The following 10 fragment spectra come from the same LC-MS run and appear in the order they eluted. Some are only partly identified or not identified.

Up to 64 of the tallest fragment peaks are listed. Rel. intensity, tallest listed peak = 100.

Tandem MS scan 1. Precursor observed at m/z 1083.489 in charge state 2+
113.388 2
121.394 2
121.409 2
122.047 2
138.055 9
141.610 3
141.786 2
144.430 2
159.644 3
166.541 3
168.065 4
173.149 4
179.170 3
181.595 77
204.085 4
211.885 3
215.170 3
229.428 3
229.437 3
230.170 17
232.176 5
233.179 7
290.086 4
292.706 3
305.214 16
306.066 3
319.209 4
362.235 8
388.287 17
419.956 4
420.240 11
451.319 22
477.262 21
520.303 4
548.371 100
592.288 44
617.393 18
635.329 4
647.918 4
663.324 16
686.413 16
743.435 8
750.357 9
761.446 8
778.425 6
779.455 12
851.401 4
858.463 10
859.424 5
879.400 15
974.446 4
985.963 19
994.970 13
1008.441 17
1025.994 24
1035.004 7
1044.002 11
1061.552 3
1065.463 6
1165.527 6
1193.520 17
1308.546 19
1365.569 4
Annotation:
* 451.319 = y1+ +K[+304.2071]
* 548.371 = y2+ +P
* 859.424 = y5+ +GSS[+79.9663]
* 362.235 = b1+ +[+304.2071]-G
* 477.262 = b2+ +D
* 592.288 = b3+ +D
* 663.324 = b4+ +A
* 750.357 = b5+ +S
* 879.400 = b6+ +E
* 1008.441 = b7+ +E
* 1065.463 = b8+ +G
* 1193.520 = b9+ +Q
* 617.393 = y3-H3PO4+
* 761.446 = y5-H3PO4+
* 635.329 = a4+
* 851.401 = a6+
* 1165.527 = a9+
* 305.214 = intact tag
Peptide matches:
- [+304.2071]-GDDASEEGQNGSS[+79.9663]PK[+304.2071] (probable, 95%)
Modified residues: a TMTpro tag on the N-terminus, phosphorylation on S13 and a TMTpro tag on K15

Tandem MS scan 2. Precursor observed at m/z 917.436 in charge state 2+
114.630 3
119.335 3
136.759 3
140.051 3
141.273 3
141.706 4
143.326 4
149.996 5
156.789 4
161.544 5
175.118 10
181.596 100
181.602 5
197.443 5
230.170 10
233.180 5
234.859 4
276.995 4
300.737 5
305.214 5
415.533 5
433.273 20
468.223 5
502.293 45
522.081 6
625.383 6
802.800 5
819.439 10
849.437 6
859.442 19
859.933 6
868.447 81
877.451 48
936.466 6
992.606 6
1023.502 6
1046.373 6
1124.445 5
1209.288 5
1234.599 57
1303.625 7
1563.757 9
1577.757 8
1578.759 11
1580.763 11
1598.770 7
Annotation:
* 175.118 = y1+ +R
* 849.437 = y9+
* 936.466 = y10+ +S
* 1023.502 = y11+ +S
* 1234.599 = y13+ +PN
* 433.273 = b1+ +[+304.2071]-Q
* 1303.625 = y14-H3PO4+
* 502.293 = b2-H3PO4+
* 868.447 = precursor-H3PO4++
* 305.214 = intact tag
Peptide matches:
- [+304.2071]-QS[+79.9663]PNSSSAATSVASR (probable, 90%)
Modified residues: a TMTpro tag on the N-terminus and phosphorylation on S2 | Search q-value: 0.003

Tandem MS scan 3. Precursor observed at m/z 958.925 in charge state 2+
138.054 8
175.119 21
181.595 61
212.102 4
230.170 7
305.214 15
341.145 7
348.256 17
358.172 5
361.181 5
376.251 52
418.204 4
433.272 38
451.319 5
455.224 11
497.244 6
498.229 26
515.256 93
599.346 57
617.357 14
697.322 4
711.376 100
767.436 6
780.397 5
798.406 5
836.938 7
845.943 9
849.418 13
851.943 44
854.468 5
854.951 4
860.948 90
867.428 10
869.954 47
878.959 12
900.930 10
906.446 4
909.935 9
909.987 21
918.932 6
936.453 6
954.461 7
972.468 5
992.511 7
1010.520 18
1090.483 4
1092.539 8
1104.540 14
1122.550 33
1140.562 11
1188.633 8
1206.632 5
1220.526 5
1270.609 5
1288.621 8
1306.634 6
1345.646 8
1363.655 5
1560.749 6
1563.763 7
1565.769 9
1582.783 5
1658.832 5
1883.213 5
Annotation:
* 175.119 = y1+ +R
* 361.181 = y3+ +GE
* 418.204 = y4+ +G
* 515.256 = y5+ +P
* 711.376 = y7+ +PV
* 1220.526 = y12+
* 376.251 = b1+ +[+304.2071]-A
* 433.272 = b2+ +G
* 697.322 = b4+ +PS[+79.9663]
* 497.244 = y5-H2O+
* 498.229 = y5-NH3+
* 780.397 = y8-H3PO4+
* 867.428 = y9-H3PO4+
* 954.461 = y10-H3PO4+
* 1122.550 = y12-H3PO4+
* 599.346 = b4-H3PO4+
* 767.436 = b6-H3PO4+
* 854.468 = b7-H3PO4+
* 348.256 = a1+
* 909.935 = precursor-H3PO4++
* 212.102 = int. PGG
* 341.145 = int. PGGE
* 305.214 = intact tag
Peptide matches:
- [+304.2071]-AGPS[+79.9663]PASSS[+79.9663]PVPGGER (favoured, 70%)
- [+304.2071]-AGPS[+79.9663]PASS[+79.9663]SPVPGGER (outside chance, 30%)

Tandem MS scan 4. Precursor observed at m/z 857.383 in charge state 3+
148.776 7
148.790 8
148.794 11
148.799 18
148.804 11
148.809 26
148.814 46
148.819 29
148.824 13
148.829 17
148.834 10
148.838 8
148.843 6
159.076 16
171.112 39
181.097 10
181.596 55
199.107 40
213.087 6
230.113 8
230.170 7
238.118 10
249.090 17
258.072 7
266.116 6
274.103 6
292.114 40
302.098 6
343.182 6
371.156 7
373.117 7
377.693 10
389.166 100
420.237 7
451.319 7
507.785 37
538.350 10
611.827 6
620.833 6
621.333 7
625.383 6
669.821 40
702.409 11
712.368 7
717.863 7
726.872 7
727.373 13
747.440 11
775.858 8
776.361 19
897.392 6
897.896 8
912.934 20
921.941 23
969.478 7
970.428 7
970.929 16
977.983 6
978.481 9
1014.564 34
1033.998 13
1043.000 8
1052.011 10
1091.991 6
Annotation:
* 292.114 = y3+ +TGD
* 389.166 = y4+ +P
* 747.440 = b4+
* 669.821 = b9++
* 775.858 = b11++ +PD
* 970.428 = b14++ +C[+57.0215]TQ
* 274.103 = y3-H2O+
* 371.156 = y4-H2O+
* 1014.564 = b7-H3PO4+
* 507.785 = b7-H3PO4++
* 620.833 = b9-H3PO4++
* 726.872 = b11-H3PO4++
* 897.392 = b13-H2O++
* 977.983 = b15-H3PO4++
* 373.117 = int. PDC[+57.0215]
* 621.333 = b9-H3PO4++ isotope
* 897.896 = b13-H2O++ isotope
* 970.929 = b14++ isotope
* 978.481 = b15-H3PO4++ isotope
Peptide matches:
- [+304.2071]-QSARPST[+79.9663]PEPDC[+57.0215]TQLEPTGD (uncertain, 60%)
- [+304.2071]-QSARPS[+79.9663]TPEPDC[+57.0215]TQLEPTGD (outside chance, 30%)

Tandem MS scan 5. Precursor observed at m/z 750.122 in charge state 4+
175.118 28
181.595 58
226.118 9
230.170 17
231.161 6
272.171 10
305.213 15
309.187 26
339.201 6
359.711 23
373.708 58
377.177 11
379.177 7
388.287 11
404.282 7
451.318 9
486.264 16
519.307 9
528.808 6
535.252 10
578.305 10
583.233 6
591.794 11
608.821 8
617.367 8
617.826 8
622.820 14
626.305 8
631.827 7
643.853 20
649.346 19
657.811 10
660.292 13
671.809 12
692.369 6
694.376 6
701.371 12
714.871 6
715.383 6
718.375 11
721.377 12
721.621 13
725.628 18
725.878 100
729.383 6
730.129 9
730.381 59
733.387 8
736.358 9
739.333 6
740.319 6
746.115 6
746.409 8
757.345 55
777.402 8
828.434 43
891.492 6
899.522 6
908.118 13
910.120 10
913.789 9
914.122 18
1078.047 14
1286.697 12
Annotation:
* 175.118 = y1+ +R
* 377.177 = y3+ +SD
* 660.292 = y6+ +PGE
* 757.345 = y7+ +P
* 379.177 = y7++
* 1286.697 = y9+ +PK[+304.2071]
* 643.853 = y9++
* 694.376 = y10++ +T
* 828.434 = y13++ +PGN
* 231.161 = b1++ +[+304.2071]-R
* 535.252 = b6++
* 591.794 = b7++ +L
* 671.809 = b8++ +C[+57.0215]
* 739.333 = y7-H2O+
* 740.319 = y7-NH3+
* 617.367 = b3-H3PO4+
* 309.187 = b3-H3PO4++
* 746.409 = b4-H3PO4+
* 373.708 = b4-H3PO4++
* 486.264 = b6-H3PO4++
* 622.820 = b8-H3PO4++
* 725.628 = precursor-H3PO4++++
* 339.201 = int. PQL
* 583.233 = int. PPGESD
* 899.522 = int. PGNTPK[+304.2071]
* 305.213 = intact tag
Peptide matches:
- [+304.2071]-RSS[+79.9663]EPQLC[+57.0215]PGNTPK[+304.2071]PPGESDR (favoured, 75%)
- [+304.2071]-RS[+79.9663]SEPQLC[+57.0215]PGNTPK[+304.2071]PPGESDR (outside chance, 20%)

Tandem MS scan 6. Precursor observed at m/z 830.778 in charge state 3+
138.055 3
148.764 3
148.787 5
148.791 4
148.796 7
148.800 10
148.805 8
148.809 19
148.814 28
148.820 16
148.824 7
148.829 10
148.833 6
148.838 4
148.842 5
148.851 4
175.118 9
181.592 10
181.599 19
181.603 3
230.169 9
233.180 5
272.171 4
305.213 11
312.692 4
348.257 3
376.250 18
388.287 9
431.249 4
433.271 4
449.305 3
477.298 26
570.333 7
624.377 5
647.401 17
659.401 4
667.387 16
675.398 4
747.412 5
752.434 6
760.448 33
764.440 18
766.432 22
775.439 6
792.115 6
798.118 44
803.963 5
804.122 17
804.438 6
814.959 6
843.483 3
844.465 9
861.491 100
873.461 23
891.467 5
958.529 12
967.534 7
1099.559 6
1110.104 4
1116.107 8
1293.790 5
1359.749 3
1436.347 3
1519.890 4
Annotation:
* 175.118 = y1+ +R
* 570.333 = y5+
* 667.387 = y6+ +P
* 764.440 = y7+ +P
* 861.491 = y8+ +P
* 431.249 = y8++
* 1293.790 = y9+ +K[+304.2071]
* 647.401 = y9++
* 1519.890 = y11+ +PE
* 760.448 = y11++
* 376.250 = b1+ +[+304.2071]-A
* 477.298 = b2+ +T
* 675.398 = b4+ +PT
* 804.438 = b5+ +E
* 747.412 = y7-NH3+
* 844.465 = y8-NH3+
* 958.529 = y15-H3PO4++
* 873.461 = b6-H3PO4+
* 1099.559 = b8-H3PO4+
* 766.432 = b9-H3PO4++
* 814.959 = b10-H3PO4++
* 348.257 = a1+
* 449.305 = a2+
* 798.118 = precursor-H3PO4+++
* 659.401 = int. PEK[+304.2071]
* 305.213 = intact tag
Peptide matches:
- [+304.2071]-ATPTES[+79.9663]PEK[+304.2071]PPPPAVQR (secure, 99%)
Modified residues: a TMTpro tag on the N-terminus, phosphorylation on S6 and a TMTpro tag on K9

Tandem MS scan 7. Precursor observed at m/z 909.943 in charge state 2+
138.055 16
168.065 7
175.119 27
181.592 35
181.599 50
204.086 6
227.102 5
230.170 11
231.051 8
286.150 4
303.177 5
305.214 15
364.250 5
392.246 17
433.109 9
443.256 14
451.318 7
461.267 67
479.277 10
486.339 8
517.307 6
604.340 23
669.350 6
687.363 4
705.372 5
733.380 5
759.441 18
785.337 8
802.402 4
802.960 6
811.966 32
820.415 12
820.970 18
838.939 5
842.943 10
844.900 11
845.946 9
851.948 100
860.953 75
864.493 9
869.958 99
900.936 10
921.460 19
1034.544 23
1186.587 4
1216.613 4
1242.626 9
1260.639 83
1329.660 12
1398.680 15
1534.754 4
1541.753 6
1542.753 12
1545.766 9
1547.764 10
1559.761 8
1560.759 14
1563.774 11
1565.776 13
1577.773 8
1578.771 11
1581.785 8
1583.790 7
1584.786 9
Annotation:
* 175.119 = y1+ +R
* 303.177 = y2+ +Q
* 517.307 = y4+ +LT
* 604.340 = y5+ +S
* 733.380 = y6+ +E
* 820.415 = y7+ +S
* 921.460 = y8+ +T
* 1034.544 = y9+ +L
* 1260.639 = y11+ +PE
* 392.246 = b1+ +[+304.2071]-S
* 785.337 = b4+ +S[+79.9663]PE
* 286.150 = y2-NH3+
* 802.402 = y7-H2O+
* 1242.626 = y11-H2O+
* 1329.660 = y12-H3PO4+
* 461.267 = b2-H3PO4+
* 687.363 = b4-H3PO4+
* 364.250 = a1+
* 860.953 = precursor-H3PO4++
* 900.936 = precursor-H2O++
* 305.214 = intact tag
Peptide matches:
- [+304.2071]-SS[+79.9663]PELTSESLTQR (secure, 99%)
Modified residues: a TMTpro tag on the N-terminus and phosphorylation on S2 | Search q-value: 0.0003

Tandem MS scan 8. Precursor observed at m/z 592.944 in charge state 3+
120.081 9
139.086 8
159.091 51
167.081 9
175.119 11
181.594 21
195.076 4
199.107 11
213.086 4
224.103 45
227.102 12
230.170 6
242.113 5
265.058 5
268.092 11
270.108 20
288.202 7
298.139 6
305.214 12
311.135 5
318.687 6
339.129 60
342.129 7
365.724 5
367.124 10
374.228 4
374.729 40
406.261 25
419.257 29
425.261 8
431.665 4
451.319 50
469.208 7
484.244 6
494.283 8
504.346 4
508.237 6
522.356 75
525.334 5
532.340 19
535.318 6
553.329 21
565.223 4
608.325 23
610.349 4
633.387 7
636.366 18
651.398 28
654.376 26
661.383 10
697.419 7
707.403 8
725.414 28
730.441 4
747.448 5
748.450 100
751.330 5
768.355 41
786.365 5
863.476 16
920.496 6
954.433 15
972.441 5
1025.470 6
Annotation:
* 175.119 = y1+ +R
* 288.202 = y2+ +L
* 425.261 = y3+ +H
* 406.261 = b1+ +[+304.2071]-T
* 553.329 = b2+ +F
* 654.376 = b3+ +T
* 725.414 = b4+ +A
* 494.283 = y4-H3PO4+
* 608.325 = y5-H3PO4+
* 768.355 = y6-H3PO4+
* 954.433 = y7-H3PO4+
* 1025.470 = y8-H3PO4+
* 535.318 = b2-H2O+
* 636.366 = b3-H2O+
* 707.403 = b4-H2O+
* 525.334 = a2+
* 697.419 = a4+
* 120.081 = imm(F)
* 159.091 = imm(W)
* 305.214 = intact tag
Peptide matches:
- [+304.2071]-TFTAWC[+57.0215]NS[+79.9663]HLR (secure, 99%)
Modified residues: a TMTpro tag on the N-terminus, carbamidomethylation on C6 and phosphorylation on S8 | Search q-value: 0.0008

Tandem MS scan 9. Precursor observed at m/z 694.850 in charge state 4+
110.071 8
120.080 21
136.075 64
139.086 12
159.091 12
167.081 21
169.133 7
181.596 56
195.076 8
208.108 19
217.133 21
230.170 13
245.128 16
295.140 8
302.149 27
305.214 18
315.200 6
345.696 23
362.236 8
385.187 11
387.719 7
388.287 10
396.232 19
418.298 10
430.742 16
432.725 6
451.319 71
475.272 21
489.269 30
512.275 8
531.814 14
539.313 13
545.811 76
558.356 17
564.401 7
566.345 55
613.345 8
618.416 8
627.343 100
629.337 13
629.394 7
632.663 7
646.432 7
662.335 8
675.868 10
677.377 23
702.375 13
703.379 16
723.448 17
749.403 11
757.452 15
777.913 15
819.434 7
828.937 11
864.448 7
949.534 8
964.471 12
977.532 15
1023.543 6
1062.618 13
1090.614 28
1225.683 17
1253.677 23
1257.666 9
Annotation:
* 451.319 = y1+ +K[+304.2071]
* 566.345 = y2+ +D
* 396.232 = y4++ +PQ
* 345.696 = b3++ +[+304.2071]-RND
* 864.448 = b5+ +SS
* 432.725 = b5++
* 977.532 = b6+ +I
* 489.269 = b6++
* 1090.614 = b7+ +L
* 545.811 = b7++
* 1253.677 = b8+ +Y
* 627.343 = b8++
* 675.868 = b9++ +P
* 749.403 = b10++ +F
* 777.913 = b11++ +G
* 677.377 = y3-NH3+
* 387.719 = y4-NH3++
* 430.742 = y5-H3PO4++
* 1023.543 = y6-H3PO4+
* 512.275 = y6-H3PO4++
* 819.434 = b12-H2O++
* 949.534 = a6+
* 1062.618 = a7+
* 1225.683 = a8+
* 217.133 = int. PF-CO
* 245.128 = int. PF
* 302.149 = int. PFG
* 120.080 = imm(F)
* 136.075 = imm(Y)
* 305.214 = intact tag
Peptide matches:
- [+304.2071]-RNDSSILYPFGTYS[+79.9663]PQDK[+304.2071] (secure, 98%)
Modified residues: a TMTpro tag on the N-terminus, phosphorylation on S14 and a TMTpro tag on K18

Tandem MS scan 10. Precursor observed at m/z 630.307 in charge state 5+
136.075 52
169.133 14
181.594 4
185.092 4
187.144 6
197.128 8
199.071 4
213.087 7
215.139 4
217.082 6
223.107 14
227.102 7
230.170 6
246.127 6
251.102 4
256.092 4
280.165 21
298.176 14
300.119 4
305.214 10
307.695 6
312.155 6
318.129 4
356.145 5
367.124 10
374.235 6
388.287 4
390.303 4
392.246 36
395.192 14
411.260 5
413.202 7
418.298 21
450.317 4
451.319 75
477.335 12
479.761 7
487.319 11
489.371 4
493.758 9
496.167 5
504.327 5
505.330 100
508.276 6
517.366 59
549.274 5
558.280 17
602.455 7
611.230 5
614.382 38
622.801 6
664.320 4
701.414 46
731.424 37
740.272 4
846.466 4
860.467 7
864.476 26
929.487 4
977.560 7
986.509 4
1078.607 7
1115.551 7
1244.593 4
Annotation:
* 451.319 = y1+ +K[+304.2071]
* 614.382 = y2+ +Y
* 307.695 = y2++
* 701.414 = y3+ +S
* 864.476 = y4+ +Y
* 977.560 = y5+ +L
* 1078.607 = y6+ +T
* 392.246 = b1+ +[+304.2071]-S
* 505.330 = b2+ +L
* 731.424 = b4+ +PE
* 860.467 = b5+ +E
* 846.466 = y4-H2O+
* 487.319 = b2-H2O+
* 929.487 = b6-H3PO4+
* 986.509 = b7-H3PO4+
* 1115.551 = b8-H3PO4+
* 1244.593 = b9-H3PO4+
* 477.335 = a2+
* 169.133 = int. PV-CO
* 185.092 = int. DP-CO
* 187.144 = int. TL-CO
* 197.128 = int. PV
* 199.071 = int. TD-H2O
* 213.087 = int. DP
* 215.139 = int. TL
* 217.082 = int. TD
* 223.107 = int. YS-CO
* 227.102 = int. PE
* 251.102 = int. YS
* 280.165 = int. PVT-H2O
* 298.176 = int. PVT
* 300.119 = int. TDT-H2O
* 312.155 = int. VDP
* 318.129 = int. TDT
* 356.145 = int. PEE
* 411.260 = int. PVTL
* 413.202 = int. TVDP
* 136.075 = imm(Y)
* 305.214 = intact tag
Peptide matches:
- [+304.2071]-SLPEES[+79.9663]GEETDTVDPVTLYSYK[+304.2071] (secure, 99%)
Modified residues: a TMTpro tag on the N-terminus, phosphorylation on S6 and a TMTpro tag on K22 | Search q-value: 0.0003

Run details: Sampled organism(s): Mus musculus. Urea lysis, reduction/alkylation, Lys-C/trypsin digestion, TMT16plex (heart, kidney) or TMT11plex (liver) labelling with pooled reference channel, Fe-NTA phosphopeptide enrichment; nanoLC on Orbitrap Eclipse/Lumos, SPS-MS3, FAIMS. The digestion used trypsin. Method used for fragmentation: HCD.